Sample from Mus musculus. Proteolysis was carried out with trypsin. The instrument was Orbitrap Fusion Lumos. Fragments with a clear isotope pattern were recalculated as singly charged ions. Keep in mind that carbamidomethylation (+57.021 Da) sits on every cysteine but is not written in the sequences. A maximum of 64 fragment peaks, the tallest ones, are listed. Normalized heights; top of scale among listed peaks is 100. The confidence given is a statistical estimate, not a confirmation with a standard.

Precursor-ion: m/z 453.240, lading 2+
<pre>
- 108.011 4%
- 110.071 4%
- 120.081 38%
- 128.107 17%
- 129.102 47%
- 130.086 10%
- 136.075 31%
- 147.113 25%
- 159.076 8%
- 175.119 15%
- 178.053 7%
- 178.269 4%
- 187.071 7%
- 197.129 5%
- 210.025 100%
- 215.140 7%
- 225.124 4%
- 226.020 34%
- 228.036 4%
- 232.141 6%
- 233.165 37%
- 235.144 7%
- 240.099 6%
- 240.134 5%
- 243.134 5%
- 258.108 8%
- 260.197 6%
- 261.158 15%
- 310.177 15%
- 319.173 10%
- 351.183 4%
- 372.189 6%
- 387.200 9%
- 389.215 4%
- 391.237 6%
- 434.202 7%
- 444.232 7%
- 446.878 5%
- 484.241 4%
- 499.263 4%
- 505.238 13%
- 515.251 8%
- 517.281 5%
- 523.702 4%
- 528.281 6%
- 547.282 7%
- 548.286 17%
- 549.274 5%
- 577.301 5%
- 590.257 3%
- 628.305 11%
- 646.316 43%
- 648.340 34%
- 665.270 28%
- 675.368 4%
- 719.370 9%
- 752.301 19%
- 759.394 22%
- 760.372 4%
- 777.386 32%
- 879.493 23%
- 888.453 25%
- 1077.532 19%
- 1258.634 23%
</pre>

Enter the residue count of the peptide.
The peptide is 8 residues long.

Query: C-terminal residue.
K (lysine).

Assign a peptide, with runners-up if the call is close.
KEAADMLK (confidence 0.99)

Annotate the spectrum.
129.102 = y(1)-H2O; 130.086 = y(1)-NH3; 147.113 = y(1); 240.134 = b(2)-H2O; 260.197 = y(2); 391.237 = y(3); 444.232 = precursor-H2O(2+); 515.251 = b(5); 577.301 = y(5); 648.340 = y(6); 777.386 = y(7)

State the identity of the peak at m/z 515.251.
m/z 515.251 is labelled b(5), which refers to the first 5 residues (KEAAD), charge 1+.

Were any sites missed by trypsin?
Cleavage was missed after K1, for a total of 1.

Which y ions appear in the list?
y1, y2, y3, y5, y6 and y7.